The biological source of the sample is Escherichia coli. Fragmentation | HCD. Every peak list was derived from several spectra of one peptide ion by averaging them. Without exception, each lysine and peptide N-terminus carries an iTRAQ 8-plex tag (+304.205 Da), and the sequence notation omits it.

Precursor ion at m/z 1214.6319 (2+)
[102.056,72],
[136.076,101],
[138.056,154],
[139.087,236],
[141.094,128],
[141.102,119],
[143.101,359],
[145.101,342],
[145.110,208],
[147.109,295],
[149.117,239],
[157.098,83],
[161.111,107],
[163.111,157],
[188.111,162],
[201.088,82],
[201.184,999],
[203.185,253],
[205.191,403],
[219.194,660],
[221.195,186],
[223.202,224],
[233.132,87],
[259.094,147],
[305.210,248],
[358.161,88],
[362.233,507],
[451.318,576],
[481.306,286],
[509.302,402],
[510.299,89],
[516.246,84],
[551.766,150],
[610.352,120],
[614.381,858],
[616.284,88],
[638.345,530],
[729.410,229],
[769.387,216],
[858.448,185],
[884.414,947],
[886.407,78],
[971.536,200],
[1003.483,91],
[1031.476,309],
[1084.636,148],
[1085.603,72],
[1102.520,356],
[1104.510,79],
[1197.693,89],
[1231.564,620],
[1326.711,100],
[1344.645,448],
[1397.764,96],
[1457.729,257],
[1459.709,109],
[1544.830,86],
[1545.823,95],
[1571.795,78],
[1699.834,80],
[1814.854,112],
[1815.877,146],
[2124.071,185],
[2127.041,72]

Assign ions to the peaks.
{"y1+": 451.318, "y2+": 614.381, "y3+": 729.410, "y4+": 858.448, "y5+": 971.536, "y6+": 1084.636, "y7+": 1197.693, "y9+": 1397.764, "y10+": 1544.830, "b1+": 362.233, "b2+": 509.302, "b3+": 638.345, "b4+": 769.387, "b5+": 884.414, "b6+": 1031.476, "b7+": 1102.520, "b8+": 1231.564, "b9+": 1344.645, "b10+": 1457.729, "b12+": 1699.834, "b13+": 1814.854, "a2+": 481.306, "a3+": 610.352, "a6+": 1003.483, "internal AE": 201.088, "internal LED": 358.161, "imm E": 102.056, "imm Y": 136.076, "cleaved tag": 305.210, "b2+ isotope": 510.299, "y10+ isotope": 1545.823, "b13+ isotope": 1815.877}

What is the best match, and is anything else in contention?
1. GFEMDFAELLLEDYK (99%)

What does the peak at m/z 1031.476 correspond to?
The m/z 1031.476 peak is b6+, meaning the first 6 residues (GFEMDF), charge 1+.